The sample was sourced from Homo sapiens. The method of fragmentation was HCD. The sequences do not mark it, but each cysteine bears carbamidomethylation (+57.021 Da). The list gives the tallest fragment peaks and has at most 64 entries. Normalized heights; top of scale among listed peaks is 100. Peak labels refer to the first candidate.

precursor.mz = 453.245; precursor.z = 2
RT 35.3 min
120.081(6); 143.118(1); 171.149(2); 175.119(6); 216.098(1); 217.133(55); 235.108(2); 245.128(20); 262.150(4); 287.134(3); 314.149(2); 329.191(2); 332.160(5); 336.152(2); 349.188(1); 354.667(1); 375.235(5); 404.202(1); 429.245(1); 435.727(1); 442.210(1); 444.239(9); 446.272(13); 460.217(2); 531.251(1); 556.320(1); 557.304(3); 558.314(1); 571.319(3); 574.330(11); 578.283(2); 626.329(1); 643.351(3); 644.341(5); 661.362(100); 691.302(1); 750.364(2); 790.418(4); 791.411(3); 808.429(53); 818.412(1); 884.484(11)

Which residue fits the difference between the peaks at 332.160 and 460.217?
With a residue mass of 128.059, glutamine (Q) matches the gap of 128.057.

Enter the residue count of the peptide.
Peptide length = 8 residues.

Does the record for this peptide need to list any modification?
None.

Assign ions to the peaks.
175.119: y1+ +R, 262.150: y2+ +S, 375.235: y3+ +L, 446.272: y4+ +A, 574.330: y5+ +Q, 661.362: y6+ +S, 808.429: y7+ +F, 245.128: b2+ +PF, 332.160: b3+ +S, 460.217: b4+ +Q, 531.251: b5+ +A, 644.341: b6+ +L, 429.245: y4-NH3+, 556.320: y5-H2O+, 557.304: y5-NH3+, 643.351: y6-H2O+, 790.418: y7-H2O+, 314.149: b3-H2O+, 442.210: b4-H2O+, 626.329: b6-H2O+, 217.133: a2+, 444.239: parent-H2O++, 216.098: int(SQ), 235.108: int(FS), 287.134: int(SQA), 120.081: immonium F

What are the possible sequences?
1. PFSQALSR	0.99

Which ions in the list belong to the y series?
y1, y2, y3, y4, y5, y6 and y7.

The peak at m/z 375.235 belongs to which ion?
m/z 375.235, ion y3+, the last 3 residues (LSR), charge 1+.